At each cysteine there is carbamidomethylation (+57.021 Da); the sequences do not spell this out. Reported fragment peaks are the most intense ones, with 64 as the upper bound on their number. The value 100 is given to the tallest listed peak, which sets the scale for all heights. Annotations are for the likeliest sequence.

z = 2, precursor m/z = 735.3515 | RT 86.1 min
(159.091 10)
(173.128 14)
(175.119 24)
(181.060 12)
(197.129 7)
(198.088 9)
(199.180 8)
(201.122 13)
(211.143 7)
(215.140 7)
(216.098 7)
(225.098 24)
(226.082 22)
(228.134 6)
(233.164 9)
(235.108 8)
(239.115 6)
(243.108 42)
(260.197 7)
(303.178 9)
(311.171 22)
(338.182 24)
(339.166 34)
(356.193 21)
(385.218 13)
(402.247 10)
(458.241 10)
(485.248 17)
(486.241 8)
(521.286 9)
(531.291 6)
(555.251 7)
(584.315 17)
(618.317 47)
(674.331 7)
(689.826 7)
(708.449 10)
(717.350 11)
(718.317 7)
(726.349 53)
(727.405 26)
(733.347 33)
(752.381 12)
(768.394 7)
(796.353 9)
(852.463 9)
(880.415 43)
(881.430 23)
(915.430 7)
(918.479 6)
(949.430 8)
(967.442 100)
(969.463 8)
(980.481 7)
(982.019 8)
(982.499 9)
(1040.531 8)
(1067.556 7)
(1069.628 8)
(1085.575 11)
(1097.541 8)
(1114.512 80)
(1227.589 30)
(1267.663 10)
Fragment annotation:
175.12 → y1
225.10 → b2-H2O
226.08 → b2-NH3
228.13 → int. NL
235.11 → int. FS
243.11 → b2
303.18 → y2
338.18 → b3-H2O
339.17 → b3-NH3
356.19 → b3
385.22 → y3-NH3
402.25 → y3
485.25 → b4-H2O
486.24 → b4-NH3
531.29 → y4
618.32 → y5
726.35 → p-H2O++
733.35 → y6
880.42 → y7
949.43 → y8-H2O
967.44 → y8
1114.51 → y9
1227.59 → y10
Peptide matches: {"QNLFSFDSEVQR": 0.99}
Modified residues: none
Molecular formula: C64H96N18O22
Monoisotopic mass: 1468.6947 Da
Mass error: -4.2 ppm
Matched intensity: 62%
Protein's organism: Cricetulus griseus
Observed mass: 1468.688 Da
Order taken from the database: Q1-N2

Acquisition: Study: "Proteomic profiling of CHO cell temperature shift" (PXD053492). Source species: Cricetulus griseus. Sample details: strain: CHO-K1 (monoclonal antibody producing); material: cells; medium: SFM-II; treatment: 37 °C (no shift). The digesting enzyme was trypsin. The spectra come from Orbitrap Eclipse, and fragmentation was by HCD.